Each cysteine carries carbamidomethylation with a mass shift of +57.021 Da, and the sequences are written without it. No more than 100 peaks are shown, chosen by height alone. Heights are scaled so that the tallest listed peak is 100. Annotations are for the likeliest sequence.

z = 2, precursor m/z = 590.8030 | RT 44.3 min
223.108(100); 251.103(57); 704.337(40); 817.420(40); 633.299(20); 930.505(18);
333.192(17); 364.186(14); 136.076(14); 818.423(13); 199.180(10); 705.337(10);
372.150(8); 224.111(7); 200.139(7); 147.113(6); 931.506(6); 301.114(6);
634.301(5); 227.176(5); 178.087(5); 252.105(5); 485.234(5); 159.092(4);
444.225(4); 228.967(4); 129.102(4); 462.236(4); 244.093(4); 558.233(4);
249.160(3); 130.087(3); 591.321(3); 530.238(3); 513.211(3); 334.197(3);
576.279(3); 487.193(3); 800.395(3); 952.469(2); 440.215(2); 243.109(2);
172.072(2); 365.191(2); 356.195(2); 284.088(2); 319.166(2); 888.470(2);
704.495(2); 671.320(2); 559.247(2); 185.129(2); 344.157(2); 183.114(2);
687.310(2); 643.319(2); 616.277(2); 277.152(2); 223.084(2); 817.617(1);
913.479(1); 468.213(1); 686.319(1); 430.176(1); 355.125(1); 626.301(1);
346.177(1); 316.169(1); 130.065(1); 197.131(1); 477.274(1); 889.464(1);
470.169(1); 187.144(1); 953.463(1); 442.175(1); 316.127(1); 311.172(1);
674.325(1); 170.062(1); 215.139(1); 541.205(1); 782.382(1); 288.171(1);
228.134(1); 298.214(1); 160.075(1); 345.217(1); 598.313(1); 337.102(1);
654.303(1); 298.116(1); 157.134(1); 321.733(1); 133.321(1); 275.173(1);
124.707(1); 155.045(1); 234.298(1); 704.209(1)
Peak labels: 147.113 [y1], 333.192 [y2], 462.236 [y3], 576.279 [y4], 633.299 [y5], 704.337 [y6], 817.420 [y7], 930.505 [y8], 251.103 [b2], 364.186 [b3], 477.274 [b4], 129.102 [y1-H2O], 130.087 [y1-NH3], 316.169 [y2-NH3], 444.225 [y3-H2O], 559.247 [y4-NH3], 616.277 [y5-NH3], 687.310 [y6-NH3], 344.157 [y6-NH3 2+], 800.395 [y7-NH3], 913.479 [y8-NH3], 346.177 [b3-H2O], 223.108 [a2], 157.134 [int(LA-CO)], 172.072 [int(GN)], 185.129 [int(LA)], 199.180 [int(IL-CO)], 227.176 [int(IL)], 243.109 [int(AGN)], 244.093 [int(NE)], 249.160 [int(YI-CO)], 277.152 [int(YI)], 298.116 [int(EW-H2O)], 298.214 [int(ILA)], 301.114 [int(GNE)], 316.127 [int(EW)], 356.195 [int(LAGN)], 372.150 [int(AGNE)], 430.176 [int(NEW)], 487.193 [int(GNEW)], 136.076 [imm(Y)], 159.092 [imm(W)], 224.111 [a2 isotope], 252.105 [b2 isotope], 334.197 [y2 isotope], 365.191 [b3 isotope], 634.301 [y5 isotope], 705.337 [y6 isotope], 818.423 [y7 isotope], 931.506 [y8 isotope]
Leading candidate: SYILAGNEWK (prob. 0.99)
PTMs: none
Calculated mass: 1179.5924 Da
Mass error: -0.8 ppm
Explained intensity: 84%
Cleavages seen: 8 of 9
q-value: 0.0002
Precursor neutral mass: 1179.591 Da
Residues the ladder does not order: S1-Y2

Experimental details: Experimental condition: organism: Metallosphaera javensis; material: whole cells; treatment: none (host monoculture). The proteins underwent trypsin digestion. Fragmentation was carried out by HCD, with Orbitrap Exploris 480 as the instrument.